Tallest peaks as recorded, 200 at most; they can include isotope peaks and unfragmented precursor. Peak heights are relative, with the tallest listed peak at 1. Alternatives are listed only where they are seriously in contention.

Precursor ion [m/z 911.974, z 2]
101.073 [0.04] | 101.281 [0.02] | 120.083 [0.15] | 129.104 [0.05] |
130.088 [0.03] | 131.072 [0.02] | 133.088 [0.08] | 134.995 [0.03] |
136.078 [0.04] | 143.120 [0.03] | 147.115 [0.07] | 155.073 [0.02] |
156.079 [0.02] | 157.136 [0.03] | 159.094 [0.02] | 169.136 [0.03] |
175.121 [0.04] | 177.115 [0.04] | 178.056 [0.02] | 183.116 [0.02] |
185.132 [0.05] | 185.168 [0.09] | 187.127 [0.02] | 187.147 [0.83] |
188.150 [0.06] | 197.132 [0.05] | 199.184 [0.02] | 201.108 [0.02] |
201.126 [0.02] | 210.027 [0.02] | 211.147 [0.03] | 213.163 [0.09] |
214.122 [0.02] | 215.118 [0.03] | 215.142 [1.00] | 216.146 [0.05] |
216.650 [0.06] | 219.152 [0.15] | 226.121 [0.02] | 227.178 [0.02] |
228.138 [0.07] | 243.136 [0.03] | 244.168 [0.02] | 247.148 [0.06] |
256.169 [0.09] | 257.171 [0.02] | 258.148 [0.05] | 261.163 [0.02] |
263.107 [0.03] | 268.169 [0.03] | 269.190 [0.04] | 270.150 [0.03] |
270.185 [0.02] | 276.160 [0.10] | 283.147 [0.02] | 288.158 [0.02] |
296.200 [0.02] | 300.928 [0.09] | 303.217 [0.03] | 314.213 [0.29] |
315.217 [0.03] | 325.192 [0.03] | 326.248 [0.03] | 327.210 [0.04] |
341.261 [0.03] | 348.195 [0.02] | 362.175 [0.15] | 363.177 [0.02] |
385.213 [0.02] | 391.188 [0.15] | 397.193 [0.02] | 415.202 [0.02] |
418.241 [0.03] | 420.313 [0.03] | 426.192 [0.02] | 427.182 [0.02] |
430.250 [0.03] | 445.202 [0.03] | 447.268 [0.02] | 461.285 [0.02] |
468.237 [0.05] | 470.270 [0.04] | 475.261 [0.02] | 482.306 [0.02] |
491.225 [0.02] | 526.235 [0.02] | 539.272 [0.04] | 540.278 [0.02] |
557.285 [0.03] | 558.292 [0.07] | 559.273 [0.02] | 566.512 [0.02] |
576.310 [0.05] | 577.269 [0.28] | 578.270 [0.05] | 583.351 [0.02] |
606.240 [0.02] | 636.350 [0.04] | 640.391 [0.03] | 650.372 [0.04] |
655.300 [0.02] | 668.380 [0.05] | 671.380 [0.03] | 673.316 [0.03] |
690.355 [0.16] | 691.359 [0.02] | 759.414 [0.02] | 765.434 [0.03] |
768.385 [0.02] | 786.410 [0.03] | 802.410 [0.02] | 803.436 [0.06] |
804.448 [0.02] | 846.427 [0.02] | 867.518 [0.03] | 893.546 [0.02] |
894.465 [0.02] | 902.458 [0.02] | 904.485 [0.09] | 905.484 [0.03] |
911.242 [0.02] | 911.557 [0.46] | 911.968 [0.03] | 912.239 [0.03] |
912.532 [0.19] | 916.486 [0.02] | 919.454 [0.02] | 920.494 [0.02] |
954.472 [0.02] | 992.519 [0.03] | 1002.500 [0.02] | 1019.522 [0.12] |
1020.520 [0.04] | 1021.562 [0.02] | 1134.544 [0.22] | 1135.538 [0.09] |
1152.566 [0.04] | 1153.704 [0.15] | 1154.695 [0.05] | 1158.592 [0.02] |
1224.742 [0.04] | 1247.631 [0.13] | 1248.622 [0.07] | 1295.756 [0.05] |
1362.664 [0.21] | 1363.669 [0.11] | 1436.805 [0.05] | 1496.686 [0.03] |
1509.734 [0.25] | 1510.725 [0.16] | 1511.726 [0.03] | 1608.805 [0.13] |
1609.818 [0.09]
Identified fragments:
- 120.083: imm F
- 129.104: y1-H2O
- 130.088: y1-NH3
- 147.115: y1
- 159.094: imm W
- 185.168: internal IV-CO
- 187.147: a2
- 188.150: a2 13C
- 197.132: b2-H2O
- 199.184: internal LL-CO
- 213.163: internal IV
- 215.142: b2
- 216.146: b2 13C
- 219.152: internal VF-CO
- 227.178: internal LL
- 247.148: internal VF
- 258.148: y2-H2O
- 263.107: internal FD
- 276.160: y2
- 296.200: b3-H2O
- 314.213: b3
- 315.217: b3 13C
- 362.175: internal VFD
- 363.177: internal VFD 13C
- 391.188: y3
- 415.202: internal LWD
- 445.202: internal LDDT
- 461.285: b4
- 475.261: internal IVFD
- 576.310: b5
- 577.269: y4
- 578.270: y4 13C
- 671.380: b6-H2O
- 690.355: y5
- 691.359: y5 13C
- 786.410: b7-H2O
- 803.436: y6
- 904.485: y7
- 905.484: y7 13C
- 911.968: prec 2+
- 919.454: b8
- 1002.500: b9-H2O
- 1019.522: y8
- 1020.520: y8 13C
- 1134.544: y9
- 1135.538: y9 13C
- 1247.631: y10
- 1362.664: y11
- 1363.669: y11 13C
- 1509.734: y12
- 1510.725: y12 13C
- 1511.726: y12 13C2
- 1608.805: y13
- 1609.818: y13 13C
Putative peptide: TIVFDLDDTLLWDEK
Reliability: 0.99
Mods: none | Chemical formula: C84H127N17O28 | Share of listed intensity explained: 62% | Cleavages seen: 13 of 14 | Observed mass: 1821.933 Da | Order not shown by the fragments: T1-I2

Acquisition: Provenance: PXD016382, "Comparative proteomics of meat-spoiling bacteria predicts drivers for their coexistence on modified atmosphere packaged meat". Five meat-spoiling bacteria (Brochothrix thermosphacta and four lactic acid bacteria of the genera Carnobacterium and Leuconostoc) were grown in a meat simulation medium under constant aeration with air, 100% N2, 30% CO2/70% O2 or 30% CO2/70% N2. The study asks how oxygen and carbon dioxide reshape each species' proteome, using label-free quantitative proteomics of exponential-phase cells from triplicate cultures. Sample conditions: material: bacterial cells; medium: meat simulation medium; time: exponential growth phase. Digested with trypsin. Note that the data were acquired on Q Exactive HF-X with HCD fragmentation.